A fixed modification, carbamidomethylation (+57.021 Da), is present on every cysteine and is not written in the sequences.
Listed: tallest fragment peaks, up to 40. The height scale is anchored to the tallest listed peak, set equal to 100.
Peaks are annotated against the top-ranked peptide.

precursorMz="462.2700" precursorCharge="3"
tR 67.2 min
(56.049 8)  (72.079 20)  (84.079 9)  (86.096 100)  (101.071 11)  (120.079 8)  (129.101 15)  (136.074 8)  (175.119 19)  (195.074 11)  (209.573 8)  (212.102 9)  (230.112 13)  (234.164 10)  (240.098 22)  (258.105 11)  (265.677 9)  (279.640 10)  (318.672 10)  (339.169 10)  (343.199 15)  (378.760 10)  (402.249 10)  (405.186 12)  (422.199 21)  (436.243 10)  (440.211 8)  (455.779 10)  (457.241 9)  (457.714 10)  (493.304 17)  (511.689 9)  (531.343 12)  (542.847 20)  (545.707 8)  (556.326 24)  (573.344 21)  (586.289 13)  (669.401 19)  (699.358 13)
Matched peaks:
m/z 72.079: immonium V
m/z 86.096: immonium L/I
m/z 101.071: immonium Q
m/z 175.119: y1
m/z 230.112: a2
m/z 240.098: b2-H2O
m/z 258.105: b2
m/z 339.169: b3-H2O
m/z 343.199: int(TQL)
m/z 402.249: y3
m/z 440.211: b4-H2O
m/z 455.779: y7-NH3²⁺
m/z 457.241: int(QVTQ)
m/z 556.326: y4-NH3
m/z 573.344: y4
m/z 586.289: b5
m/z 669.401: y5-NH3
m/z 699.358: b6
Best match: EQVTQLLK[Carbamyl]QVR [probable]
Chemical formula: C59H105N19O19 | Precursor error: +3.4 ppm | Share of listed intensity explained: 59% | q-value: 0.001 | Protein: Elongation factor 1-alpha (tef1A, I3R1H3) | Protein positions: 162-172 | Species: Haloferax mediterranei | Neutral mass: 1383.788 Da

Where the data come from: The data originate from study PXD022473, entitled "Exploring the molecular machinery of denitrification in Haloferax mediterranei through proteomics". The sample originates from Haloferax mediterranei ATCC 33500. The sample: strain: R-4 (ATCC 33500); material: membrane fraction (detergent micelles); genotype: wild type; treatment: anaerobic with 50 mM nitrate (denitrifying); time: 6 days anaerobic incubation; medium: 20% salt water with 0.5% yeast extract; extract: Triton X-100 solubilised membrane proteins; method: reversed-phase peptide LC, positive ESI QTOF, Auto MS/MS. Proteins were subjected to digestion with trypsin. Precursors were fragmented using CID.